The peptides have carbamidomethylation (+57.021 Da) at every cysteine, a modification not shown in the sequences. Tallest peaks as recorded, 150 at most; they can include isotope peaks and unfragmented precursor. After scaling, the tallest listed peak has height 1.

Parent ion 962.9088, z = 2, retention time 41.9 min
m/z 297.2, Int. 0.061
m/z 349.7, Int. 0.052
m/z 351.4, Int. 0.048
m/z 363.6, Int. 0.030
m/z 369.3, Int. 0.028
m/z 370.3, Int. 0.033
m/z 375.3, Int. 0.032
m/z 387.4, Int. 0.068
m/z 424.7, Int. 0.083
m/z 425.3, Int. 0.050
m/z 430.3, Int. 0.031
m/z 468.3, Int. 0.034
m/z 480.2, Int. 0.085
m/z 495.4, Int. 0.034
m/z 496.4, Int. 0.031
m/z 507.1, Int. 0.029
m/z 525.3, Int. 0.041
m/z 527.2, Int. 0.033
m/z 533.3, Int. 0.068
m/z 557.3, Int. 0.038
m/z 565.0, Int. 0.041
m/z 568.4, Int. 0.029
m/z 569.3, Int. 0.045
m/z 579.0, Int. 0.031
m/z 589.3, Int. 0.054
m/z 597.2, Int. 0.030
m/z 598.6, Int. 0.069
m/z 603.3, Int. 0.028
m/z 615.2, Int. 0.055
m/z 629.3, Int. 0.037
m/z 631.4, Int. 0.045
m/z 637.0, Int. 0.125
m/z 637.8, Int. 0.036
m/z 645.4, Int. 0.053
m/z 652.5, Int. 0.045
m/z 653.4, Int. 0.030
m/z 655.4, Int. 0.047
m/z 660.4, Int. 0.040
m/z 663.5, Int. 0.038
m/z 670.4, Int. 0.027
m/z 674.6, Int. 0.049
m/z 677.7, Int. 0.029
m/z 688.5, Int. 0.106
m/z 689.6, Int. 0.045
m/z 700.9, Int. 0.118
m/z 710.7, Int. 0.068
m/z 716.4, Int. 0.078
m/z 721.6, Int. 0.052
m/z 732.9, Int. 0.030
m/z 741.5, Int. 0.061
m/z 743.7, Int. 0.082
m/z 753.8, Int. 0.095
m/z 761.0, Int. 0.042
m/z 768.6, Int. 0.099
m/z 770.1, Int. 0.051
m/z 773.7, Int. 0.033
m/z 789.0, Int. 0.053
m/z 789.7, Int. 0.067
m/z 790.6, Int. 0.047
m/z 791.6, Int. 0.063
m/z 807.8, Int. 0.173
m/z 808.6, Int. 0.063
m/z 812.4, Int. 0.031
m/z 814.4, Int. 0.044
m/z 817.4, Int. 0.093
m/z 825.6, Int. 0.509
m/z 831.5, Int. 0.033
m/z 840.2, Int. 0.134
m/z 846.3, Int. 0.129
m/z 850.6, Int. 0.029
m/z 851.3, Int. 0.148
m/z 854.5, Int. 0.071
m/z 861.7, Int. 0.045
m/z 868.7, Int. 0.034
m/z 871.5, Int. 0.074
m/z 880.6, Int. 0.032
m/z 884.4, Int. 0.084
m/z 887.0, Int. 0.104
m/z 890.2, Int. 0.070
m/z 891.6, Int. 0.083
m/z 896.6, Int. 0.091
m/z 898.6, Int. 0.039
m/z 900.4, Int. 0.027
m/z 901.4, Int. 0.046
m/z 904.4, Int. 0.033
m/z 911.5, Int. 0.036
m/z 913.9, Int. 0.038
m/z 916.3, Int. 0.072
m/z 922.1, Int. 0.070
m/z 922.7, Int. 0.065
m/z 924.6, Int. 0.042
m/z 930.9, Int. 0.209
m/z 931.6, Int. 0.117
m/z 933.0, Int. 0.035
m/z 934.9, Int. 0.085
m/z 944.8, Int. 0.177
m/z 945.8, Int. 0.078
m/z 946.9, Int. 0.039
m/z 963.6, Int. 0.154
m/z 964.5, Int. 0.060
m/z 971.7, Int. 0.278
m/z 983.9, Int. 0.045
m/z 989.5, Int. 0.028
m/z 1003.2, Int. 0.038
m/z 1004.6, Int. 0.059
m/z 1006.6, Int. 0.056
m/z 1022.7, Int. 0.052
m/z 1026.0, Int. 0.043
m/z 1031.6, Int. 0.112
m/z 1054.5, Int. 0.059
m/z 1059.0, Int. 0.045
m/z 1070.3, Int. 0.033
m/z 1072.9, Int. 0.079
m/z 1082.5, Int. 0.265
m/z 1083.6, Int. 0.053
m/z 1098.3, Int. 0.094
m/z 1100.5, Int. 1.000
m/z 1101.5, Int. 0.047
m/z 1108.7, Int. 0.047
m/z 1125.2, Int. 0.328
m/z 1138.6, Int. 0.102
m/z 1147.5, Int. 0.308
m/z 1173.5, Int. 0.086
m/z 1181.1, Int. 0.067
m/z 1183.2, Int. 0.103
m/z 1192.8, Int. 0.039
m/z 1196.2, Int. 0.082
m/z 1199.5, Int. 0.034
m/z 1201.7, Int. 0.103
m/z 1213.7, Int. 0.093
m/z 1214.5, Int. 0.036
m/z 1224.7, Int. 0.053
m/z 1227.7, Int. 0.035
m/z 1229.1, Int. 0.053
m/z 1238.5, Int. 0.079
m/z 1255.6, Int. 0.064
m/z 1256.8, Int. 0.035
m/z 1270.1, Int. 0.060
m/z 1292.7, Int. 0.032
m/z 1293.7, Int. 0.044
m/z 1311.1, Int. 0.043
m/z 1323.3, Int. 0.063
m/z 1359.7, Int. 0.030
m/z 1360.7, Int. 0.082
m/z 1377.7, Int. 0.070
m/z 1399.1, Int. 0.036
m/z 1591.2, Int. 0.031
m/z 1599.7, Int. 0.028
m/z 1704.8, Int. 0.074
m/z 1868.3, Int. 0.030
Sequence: EVPDSSPIPSVM(ox)GDYNSD
Confidence: 85%
Elemental formula: C80H121N19O34S | Monoisotopic mass: 1923.8044 Da | Explained intensity: 23% | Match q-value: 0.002 | Measured neutral mass: 1923.803 Da
Peaks accounted for:
mz,ion
480.2,y(4)-H2O
597.2,b(6)-H2O
615.2,b(6)
670.4,y(6)
817.4,y(7)
825.6,b(8)
904.4,b(9)-H2O
916.3,y(8)
1082.5,y(10)-H2O
1083.6,y(10)-H2O 13C
1100.5,y(10)
1101.5,y(10) 13C
1108.7,b(11)
1213.7,y(11)
1214.5,y(11) 13C
1255.6,b(12)
1256.8,b(12) 13C
1599.7,y(15)
1704.8,b(16)

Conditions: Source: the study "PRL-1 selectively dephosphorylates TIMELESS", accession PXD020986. The biological material was derived from Drosophila melanogaster. Conditions of this sample: strain: S2; material: cells, immunoprecipitated gel band. Proteins were digested with trypsin. Recorded with CID fragmentation (instrument: LTQ Orbitrap Elite). Expect fragment mass errors of up to 0.5 m/z.